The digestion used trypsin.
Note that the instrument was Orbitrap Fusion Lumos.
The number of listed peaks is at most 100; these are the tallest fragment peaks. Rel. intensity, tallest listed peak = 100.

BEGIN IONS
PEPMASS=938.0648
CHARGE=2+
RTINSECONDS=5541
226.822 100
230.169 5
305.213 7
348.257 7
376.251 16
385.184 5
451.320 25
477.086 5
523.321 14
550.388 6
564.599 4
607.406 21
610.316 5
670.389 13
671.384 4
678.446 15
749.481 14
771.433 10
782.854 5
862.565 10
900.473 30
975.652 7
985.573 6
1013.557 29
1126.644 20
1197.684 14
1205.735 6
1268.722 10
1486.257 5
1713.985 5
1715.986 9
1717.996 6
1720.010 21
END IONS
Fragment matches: y1 +K[TMTpro] = 451.32 | y2 +V = 550.39 | y3 +G = 607.41 | y4 +A = 678.45 | y5 +A = 749.48 | y6 +L = 862.57 | y7 +L = 975.65 | y9 +TE = 1205.74 | b1 +[TMTpro]-A = 376.25 | b2 +F = 523.32 | b3 +F = 670.39 | b4 +T = 771.43 | b5 +E = 900.47 | b6 +L = 1013.56 | b7 +L = 1126.64 | b8 +A = 1197.68 | b9 +A = 1268.72 | a1 = 348.26 | a6 = 985.57 | cleaved tag = 305.21
Top hit: [TMTpro]-AFFTELLAAGVK[TMTpro]
Confidence in the match: 0.99
Competing matches: none found
Molecular formula: C77[13C]14H145N15[15N]4O22 | Calculated monoisotopic mass: 1874.1163 Da | Backbone bonds with an ion: 11 of 11 | Observed mass: 1874.115 Da | Order taken from the database: none